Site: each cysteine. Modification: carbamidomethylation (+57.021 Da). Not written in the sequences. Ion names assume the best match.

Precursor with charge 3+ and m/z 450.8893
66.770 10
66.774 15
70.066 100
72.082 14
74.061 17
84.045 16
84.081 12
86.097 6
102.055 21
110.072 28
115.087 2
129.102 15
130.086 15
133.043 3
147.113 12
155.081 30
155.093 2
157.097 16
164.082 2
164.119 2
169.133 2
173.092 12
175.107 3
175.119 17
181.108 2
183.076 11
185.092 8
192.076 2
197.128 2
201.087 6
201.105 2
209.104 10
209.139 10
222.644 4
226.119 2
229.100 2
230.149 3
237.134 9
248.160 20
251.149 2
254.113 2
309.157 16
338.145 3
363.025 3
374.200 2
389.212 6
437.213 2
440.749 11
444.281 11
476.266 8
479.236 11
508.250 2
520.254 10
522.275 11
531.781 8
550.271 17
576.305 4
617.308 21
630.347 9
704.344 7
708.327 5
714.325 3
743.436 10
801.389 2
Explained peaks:
70.066  imm P
72.082  imm V
110.072  imm H
129.102  internal VG-CO
157.097  internal VG
175.119  y1
185.092  internal PS
201.105  internal PM-CO
209.139  a2
226.119  internal GAP
229.100  internal PM
237.134  b2
309.157  y5 2+
389.212  y3
479.236  b6
520.254  y4
522.275  a7
550.271  b7
617.308  y5
704.344  y6
801.389  y7
Likeliest peptide: HVGAGGAPSPMVDR [very high]
Modifications: none | Elemental formula: C56H91N19O18S | Theoretical neutral mass: 1349.6510 Da | Error: -3.7 ppm | Share of listed intensity explained: 50% | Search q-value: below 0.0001 | Residues the ladder does not order: H1-V2, G3-G6, V12-D13

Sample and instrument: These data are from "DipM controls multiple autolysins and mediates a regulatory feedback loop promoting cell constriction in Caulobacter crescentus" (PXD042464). The sample derives from Caulobacter vibrioides. Sample conditions: strain: NA1000 derivative; material: cells; extract: anti-FLAG co-immunoprecipitation after formaldehyde crosslinking. The sample was digested using trypsin. Note that the data were acquired on Q Exactive Plus with HCD fragmentation.